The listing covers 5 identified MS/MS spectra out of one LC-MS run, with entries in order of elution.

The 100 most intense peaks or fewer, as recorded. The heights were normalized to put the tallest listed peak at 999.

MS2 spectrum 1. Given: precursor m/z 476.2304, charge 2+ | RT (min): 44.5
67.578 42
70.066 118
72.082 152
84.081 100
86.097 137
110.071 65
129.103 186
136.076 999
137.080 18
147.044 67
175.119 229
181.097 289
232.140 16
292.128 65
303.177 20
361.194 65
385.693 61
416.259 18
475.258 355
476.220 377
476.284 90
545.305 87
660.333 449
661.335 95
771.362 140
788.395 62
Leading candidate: YQDEIQR, 0.99
Formula: C40H62N12O15
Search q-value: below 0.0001
Species: Pseudomonas putida
Matched peaks: 136.076 is Y immonium; 660.333 is y5+; 175.119 is y1+; 771.362 is y6-NH3+; 86.097 is L/I immonium; 661.335 is y5+ 13C; 545.305 is y4+; 292.128 is b2+; 788.395 is y6+; 385.693 is y6-H2O++; 303.177 is y2+; 416.259 is y3+; 137.080 is Y immonium 13C

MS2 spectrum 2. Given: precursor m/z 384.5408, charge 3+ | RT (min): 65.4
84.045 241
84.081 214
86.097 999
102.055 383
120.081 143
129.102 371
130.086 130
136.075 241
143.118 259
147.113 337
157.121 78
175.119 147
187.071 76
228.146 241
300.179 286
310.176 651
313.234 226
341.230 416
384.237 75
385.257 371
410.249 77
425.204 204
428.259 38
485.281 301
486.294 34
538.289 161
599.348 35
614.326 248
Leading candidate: RAISGELDYK, 0.99
Formula: C50H82N14O17
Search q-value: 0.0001
Species: Pseudomonas putida
Matched peaks: 86.097 is L/I immonium; 310.176 is y2+; 341.230 is b3+; 102.055 is E immonium; 129.102 is y1-H2O+; 147.113 is y1+; 485.281 is b5+; 614.326 is b6+; 136.075 is Y immonium; 84.045 is E-H2O immonium; 228.146 is b2+; 313.234 is a3+; 84.081 is K-NH3 immonium; 425.204 is y3+; 538.289 is y4+; 130.086 is y1-NH3+; 410.249 is b4-H2O+; 187.071 is internal-GE; 428.259 is b4+

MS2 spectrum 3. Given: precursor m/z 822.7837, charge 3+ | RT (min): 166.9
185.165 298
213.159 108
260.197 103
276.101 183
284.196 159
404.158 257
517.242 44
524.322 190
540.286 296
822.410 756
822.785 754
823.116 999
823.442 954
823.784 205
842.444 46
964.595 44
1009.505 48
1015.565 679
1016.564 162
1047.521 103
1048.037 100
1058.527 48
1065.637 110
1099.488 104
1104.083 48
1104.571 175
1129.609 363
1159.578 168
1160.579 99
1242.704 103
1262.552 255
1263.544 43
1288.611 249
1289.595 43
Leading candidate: LGRPVLVGTATIETSEHMSNLLK, 0.90
Formula: C107H184N30O34S
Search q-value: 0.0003
Species: Pseudomonas putida
Matched peaks: 823.116 is prec+++ 13C; 822.785 is prec+++; 1288.611 is y11+; 524.322 is b11-H2O++; 1159.578 is y10+; 1065.637 is b11+; 260.197 is y2+; 1047.521 is b20++; 1160.579 is y10+ 13C; 1104.083 is b21++; 1058.527 is y9+; 842.444 is y7+; 964.595 is b10+
Probable co-eluting peptide: M(ox)QQLNPSEISEIIK, 2+, precursor 823.42. Ions: 276.101 is b2+; 404.158 is b3+; 517.242 is b4+; 1015.565 is y9+; 1129.609 is y10+

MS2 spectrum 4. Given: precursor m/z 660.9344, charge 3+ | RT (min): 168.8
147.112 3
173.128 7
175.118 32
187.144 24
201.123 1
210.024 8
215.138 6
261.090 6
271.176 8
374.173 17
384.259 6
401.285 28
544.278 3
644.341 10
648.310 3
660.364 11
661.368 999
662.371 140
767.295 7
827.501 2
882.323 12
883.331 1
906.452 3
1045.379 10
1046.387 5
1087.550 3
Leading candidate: TLEAMGGFEYDNC(cam)C(cam)WK, 0.90
Formula: C85H121N21O28S3
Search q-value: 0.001
Species: Pseudomonas putida
Matched peaks: 187.144 is a2+; 882.323 is y6+; 1045.379 is y7+; 767.295 is y5+; 215.138 is b2+; 1046.387 is y7+ 13C; 147.112 is y1+; 883.331 is y6+ 13C

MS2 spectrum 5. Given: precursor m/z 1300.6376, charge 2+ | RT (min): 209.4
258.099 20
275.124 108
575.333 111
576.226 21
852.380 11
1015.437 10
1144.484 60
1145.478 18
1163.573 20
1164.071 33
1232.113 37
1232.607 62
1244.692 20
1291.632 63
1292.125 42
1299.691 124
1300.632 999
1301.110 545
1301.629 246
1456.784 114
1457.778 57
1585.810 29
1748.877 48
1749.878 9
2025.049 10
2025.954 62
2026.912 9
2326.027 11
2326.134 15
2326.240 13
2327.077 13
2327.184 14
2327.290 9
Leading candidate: HHWDYLYEPDAKELLDGLMVR, 0.90
Formula: C119H174N30O34S
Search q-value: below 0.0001
Species: Pseudomonas putida
Matched peaks: 1300.632 is prec++; 1456.784 is y13+; 575.333 is y5+; 275.124 is b2+; 1291.632 is prec-H2O++; 2025.954 is b16+; 1232.607 is y20++ 13C; 1144.484 is b8+; 1457.778 is y13+ 13C; 1748.877 is y15+; 1292.125 is prec-H2O++ 13C; 1232.113 is y20++; 1164.071 is y19++ 13C; 1585.810 is y14+; 576.226 is b4+; 1163.573 is y19++; 1244.692 is y11+; 1145.478 is b8+ 13C; 2326.134 is y19+; 2327.077 is b19+; 852.380 is b6+; 2025.049 is y17+; 1015.437 is b7+; 1749.878 is y15+ 13C

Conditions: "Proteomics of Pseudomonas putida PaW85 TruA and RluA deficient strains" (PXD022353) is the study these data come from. The sample was obtained from Pseudomonas putida KT2440. Sample details: strain: PaW85 (KT2440 isogenic); material: whole cells; genotype: wild type; medium: M9 glucose + casamino acids; time: mid-log phase. Proteolysis: trypsin. Source instrument: LTQ Orbitrap XL.